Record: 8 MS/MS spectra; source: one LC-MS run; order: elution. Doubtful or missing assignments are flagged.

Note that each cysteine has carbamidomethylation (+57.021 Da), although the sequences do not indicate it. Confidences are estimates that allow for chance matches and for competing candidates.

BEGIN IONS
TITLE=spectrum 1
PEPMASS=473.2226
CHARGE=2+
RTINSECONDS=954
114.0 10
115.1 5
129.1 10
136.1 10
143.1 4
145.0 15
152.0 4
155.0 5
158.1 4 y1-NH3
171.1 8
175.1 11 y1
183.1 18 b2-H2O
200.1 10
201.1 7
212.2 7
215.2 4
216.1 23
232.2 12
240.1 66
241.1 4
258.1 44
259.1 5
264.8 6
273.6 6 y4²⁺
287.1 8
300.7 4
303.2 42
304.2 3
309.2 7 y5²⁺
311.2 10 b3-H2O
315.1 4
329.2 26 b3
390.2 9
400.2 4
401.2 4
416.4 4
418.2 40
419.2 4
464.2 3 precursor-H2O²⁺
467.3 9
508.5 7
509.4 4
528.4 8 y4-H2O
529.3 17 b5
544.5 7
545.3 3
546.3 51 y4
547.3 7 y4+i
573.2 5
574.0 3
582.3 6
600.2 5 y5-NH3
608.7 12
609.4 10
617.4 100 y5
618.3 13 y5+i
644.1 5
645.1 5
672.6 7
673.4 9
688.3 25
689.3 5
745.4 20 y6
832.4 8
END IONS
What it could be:
1. EAQAEQNR: moderate

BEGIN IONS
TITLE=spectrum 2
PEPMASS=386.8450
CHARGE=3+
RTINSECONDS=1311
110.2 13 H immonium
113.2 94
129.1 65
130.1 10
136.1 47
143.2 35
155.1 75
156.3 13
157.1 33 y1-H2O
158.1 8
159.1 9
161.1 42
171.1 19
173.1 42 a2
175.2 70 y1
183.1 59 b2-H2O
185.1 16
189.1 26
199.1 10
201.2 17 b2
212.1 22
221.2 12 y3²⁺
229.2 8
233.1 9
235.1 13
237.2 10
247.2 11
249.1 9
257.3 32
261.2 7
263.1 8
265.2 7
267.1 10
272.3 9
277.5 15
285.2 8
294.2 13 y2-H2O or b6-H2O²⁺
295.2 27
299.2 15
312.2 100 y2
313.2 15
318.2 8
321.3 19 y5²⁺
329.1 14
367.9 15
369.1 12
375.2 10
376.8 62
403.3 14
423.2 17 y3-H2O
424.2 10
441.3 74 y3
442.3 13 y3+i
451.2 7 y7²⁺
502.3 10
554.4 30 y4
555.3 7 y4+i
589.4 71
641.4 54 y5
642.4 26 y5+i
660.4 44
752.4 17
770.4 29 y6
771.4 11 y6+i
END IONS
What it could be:
1. EAGMESIEHR: very strong

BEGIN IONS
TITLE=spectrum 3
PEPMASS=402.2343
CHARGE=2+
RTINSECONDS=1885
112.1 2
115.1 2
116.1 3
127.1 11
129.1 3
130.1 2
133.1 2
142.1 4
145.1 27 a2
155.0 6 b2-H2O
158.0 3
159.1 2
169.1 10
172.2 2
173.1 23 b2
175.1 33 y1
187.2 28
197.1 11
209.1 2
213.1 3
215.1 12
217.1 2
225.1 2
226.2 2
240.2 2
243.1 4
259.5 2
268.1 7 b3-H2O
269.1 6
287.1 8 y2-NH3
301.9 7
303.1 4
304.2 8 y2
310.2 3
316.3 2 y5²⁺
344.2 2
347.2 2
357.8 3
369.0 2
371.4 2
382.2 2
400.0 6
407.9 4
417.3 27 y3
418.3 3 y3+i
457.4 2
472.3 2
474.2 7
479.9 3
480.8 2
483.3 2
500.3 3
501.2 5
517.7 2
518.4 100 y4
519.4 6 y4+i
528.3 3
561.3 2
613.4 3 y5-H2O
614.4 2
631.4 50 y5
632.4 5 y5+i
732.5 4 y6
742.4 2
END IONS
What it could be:
1. ATITLER: very strong

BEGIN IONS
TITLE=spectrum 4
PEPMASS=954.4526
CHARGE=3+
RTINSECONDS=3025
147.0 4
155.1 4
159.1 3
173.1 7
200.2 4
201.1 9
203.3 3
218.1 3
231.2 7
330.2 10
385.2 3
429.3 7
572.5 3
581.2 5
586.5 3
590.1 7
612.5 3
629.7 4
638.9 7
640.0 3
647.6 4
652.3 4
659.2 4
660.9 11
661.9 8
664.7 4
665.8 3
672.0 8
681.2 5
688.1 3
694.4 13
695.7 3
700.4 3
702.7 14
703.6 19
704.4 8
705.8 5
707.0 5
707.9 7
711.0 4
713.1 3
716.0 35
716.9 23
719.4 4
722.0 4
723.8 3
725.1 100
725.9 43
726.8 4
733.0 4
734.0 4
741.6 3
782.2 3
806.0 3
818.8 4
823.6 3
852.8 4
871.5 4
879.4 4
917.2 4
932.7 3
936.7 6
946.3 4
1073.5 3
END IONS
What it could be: no reliable match

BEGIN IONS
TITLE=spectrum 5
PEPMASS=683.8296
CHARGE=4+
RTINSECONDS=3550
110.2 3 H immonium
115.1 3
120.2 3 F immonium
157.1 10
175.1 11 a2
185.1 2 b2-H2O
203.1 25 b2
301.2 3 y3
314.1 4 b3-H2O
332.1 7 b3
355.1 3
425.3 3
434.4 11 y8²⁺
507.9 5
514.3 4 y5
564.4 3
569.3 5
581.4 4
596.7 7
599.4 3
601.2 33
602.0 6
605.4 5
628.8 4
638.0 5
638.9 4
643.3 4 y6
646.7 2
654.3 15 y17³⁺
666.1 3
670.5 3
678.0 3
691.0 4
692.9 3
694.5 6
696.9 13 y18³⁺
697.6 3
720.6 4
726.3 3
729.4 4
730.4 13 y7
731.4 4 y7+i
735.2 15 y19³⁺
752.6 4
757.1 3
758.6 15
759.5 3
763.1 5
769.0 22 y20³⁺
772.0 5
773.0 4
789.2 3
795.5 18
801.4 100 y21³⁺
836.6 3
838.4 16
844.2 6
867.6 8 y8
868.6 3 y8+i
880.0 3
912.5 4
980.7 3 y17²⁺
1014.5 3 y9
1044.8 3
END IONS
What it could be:
1. SDEPTDQFSEREALLFHSEGRPGK: very strong

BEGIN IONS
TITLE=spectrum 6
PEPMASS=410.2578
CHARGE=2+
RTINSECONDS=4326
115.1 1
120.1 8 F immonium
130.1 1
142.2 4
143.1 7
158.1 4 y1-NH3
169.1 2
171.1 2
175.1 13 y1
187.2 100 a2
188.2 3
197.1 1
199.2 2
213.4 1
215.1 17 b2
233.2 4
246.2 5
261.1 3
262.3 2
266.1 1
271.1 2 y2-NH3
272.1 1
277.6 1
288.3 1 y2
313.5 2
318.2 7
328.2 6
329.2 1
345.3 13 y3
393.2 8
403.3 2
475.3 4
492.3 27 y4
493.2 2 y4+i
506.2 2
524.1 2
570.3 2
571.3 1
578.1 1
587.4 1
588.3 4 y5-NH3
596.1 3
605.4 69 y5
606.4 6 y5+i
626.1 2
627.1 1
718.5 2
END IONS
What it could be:
1. TILFGIR: strong

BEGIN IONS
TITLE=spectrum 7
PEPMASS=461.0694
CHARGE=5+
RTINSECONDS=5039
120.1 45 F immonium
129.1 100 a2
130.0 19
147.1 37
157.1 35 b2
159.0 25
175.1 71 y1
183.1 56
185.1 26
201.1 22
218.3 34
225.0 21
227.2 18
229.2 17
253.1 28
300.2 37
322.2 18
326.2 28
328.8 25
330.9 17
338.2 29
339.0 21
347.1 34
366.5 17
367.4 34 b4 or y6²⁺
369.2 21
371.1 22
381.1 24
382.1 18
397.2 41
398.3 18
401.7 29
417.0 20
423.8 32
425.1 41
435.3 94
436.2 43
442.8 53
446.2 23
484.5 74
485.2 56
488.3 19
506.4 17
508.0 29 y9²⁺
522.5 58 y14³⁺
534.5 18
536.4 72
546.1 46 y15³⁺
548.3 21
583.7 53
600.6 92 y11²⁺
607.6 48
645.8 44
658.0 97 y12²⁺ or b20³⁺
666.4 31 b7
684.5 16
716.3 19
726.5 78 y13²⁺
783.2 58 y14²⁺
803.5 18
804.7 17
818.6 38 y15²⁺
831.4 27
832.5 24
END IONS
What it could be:
1. GVPIDAIAIHDKGPAIAAFLRR: very strong

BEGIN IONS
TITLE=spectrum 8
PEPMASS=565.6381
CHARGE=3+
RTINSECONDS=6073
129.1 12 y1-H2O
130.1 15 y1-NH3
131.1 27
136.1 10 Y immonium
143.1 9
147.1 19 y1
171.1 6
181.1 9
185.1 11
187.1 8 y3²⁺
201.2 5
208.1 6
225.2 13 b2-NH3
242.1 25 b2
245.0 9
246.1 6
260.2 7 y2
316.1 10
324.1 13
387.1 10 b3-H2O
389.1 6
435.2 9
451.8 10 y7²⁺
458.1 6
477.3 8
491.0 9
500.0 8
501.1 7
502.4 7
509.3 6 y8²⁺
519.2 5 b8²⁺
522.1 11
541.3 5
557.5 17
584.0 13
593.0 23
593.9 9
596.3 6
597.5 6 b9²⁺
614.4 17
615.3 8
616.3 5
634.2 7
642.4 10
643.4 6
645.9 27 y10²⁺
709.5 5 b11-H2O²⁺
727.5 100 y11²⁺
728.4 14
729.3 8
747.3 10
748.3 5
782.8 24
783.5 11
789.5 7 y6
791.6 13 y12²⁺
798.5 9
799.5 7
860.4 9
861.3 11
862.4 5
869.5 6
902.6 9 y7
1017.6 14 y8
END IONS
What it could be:
1. LQYCIDLMRELLK: very strong

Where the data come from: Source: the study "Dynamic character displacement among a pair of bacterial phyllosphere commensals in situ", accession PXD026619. Species listed for the study: Rhizobium sp. Leaf68 and Sphingomonas sp. Leaf257. Proteins were subjected to digestion with trypsin. Fragmentation: HCD; instrument: Orbitrap Fusion. The fragment scans are low resolution (about ±0.5 m/z).